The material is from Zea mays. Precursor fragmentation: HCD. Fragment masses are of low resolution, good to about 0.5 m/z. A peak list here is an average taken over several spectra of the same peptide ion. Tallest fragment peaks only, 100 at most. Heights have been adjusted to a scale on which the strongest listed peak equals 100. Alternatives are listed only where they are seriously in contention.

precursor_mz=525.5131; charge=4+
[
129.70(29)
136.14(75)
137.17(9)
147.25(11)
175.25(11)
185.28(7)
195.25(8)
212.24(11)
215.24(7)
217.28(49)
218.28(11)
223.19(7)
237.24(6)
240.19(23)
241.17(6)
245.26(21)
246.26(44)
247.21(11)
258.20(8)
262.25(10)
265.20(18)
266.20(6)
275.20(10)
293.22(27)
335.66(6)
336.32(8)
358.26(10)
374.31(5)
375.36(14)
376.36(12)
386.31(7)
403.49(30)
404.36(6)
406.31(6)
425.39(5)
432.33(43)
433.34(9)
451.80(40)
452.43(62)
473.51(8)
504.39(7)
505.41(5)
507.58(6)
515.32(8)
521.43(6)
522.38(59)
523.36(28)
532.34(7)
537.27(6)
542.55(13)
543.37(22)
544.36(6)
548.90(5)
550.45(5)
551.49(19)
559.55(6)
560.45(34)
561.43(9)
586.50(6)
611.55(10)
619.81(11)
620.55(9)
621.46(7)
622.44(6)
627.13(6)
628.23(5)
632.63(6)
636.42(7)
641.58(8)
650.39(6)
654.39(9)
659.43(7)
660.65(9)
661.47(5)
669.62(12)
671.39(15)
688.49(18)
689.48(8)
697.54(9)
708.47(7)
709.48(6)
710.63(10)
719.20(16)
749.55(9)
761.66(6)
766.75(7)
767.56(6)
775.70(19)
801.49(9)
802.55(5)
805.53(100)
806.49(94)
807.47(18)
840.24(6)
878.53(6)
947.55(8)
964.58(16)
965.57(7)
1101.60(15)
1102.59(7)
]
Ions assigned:
Imm-Y 136.14
y2 246.26
y4 432.33
y5 560.45
b2-H2O 240.19
y5-NH3 543.37
y13^2+ 775.70
y9^2+ 551.49
y6 688.49
y12^2+ 719.20
y8 964.58
y6-NH3 671.39
y9 1101.60
y3 375.36
y11^2+ 669.62
y1 175.25
y10^2+ 619.81
y3-NH3 358.26
y4 13C 433.34
y5 13C 561.43
y7 801.49
b11-H2O^2+ 697.54
b2 258.20
y6 13C 689.48
y8-NH3 947.55
y8 13C 965.57
b4-H2O 532.34
y9 13C 1102.59
y5-NH3 13C 544.36
y14^2+ 840.24
y7 13C 802.55
b4 550.45
Best hit: EQYEIVVHHYIQQGEAR
P(correct): 0.99
Modified residues: none
Chemical formula: C93H139N27O29
Monoisotopic mass: 2098.0232 Da
Share of listed intensity explained: 35%
Bonds covered: 15 of 16
Order taken from the database: E1-Q2